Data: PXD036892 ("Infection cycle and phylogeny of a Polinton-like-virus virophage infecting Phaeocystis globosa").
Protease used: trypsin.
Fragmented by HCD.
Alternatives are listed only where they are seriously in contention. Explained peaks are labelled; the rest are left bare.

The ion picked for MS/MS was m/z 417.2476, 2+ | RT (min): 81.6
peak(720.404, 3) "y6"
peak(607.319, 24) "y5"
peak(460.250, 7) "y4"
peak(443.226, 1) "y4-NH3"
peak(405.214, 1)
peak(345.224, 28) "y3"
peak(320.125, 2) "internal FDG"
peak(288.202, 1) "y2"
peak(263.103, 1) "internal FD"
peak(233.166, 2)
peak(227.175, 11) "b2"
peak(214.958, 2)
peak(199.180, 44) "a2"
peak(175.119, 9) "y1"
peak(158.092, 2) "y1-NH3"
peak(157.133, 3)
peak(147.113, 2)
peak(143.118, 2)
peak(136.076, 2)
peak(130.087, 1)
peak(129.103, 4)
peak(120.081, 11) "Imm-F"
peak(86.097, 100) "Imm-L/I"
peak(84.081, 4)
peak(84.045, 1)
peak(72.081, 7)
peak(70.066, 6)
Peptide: LLFDGIR - high
Mods: none; Theoretical neutral mass: 832.4807 Da; Precursor error: -0.0 ppm; Matched intensity: 87%; Residues whose order the peaks leave open: none